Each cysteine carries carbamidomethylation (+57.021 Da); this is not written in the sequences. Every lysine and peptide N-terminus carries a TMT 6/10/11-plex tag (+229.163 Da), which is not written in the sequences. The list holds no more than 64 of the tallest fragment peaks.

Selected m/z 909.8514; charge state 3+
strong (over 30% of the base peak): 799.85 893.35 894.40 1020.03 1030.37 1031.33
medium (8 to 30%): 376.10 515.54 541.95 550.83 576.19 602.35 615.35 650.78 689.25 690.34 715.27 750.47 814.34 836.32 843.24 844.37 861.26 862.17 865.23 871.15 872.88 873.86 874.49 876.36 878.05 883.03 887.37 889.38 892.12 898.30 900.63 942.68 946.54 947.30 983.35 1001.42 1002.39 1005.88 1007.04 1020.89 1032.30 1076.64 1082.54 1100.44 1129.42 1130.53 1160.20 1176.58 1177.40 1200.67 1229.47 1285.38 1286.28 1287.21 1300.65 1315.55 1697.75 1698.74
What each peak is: 376.10 y1, 576.19 y3, 650.78 b10 2+, 689.25 y4, 690.34 y4 M+1, 715.27 b4, 799.85 b13 2+, 814.34 y13 2+, 836.32 y5, 843.24 b5, 876.36 y6-NH3, 893.35 y6, 894.40 y6 M+1, 946.54 b16 2+, 983.35 b7-H2O, 1001.42 b7, 1007.04 y17 2+, 1020.03 b17 2+, 1030.37 y7, 1031.33 y7 M+1, 1076.64 b18 2+, 1082.54 b8-H2O, 1100.44 b8, 1129.42 y8, 1130.53 y8 M+1, 1176.58 b20 2+, 1229.47 b9, 1300.65 b10, 1697.75 b14, 1698.74 b14 M+1
Top candidate: VCLIQGTVEALNAVHGFIAEK
Certainty: 0.99
Formula: C117[13C]8H205N29[15N]2O34S
Theoretical neutral mass: 2726.5195 Da
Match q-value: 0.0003
Protein match: RNA-binding protein Nova-1 (NOVA1, P51513)
Taxon: Homo sapiens
Residues the ladder does not order: V1-I4, G6-T7, L11-A13, A19-E20

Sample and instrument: This sample is of Homo sapiens origin. Experimental condition: material: cultured cells (cell lysate); medium: RPMI with 10% FBS. Digestion of the proteins employed trypsin. Fragmentation was carried out by CID, with Orbitrap Fusion Lumos as the instrument. Low-resolution MS/MS; allow 0.5 m/z on fragment masses.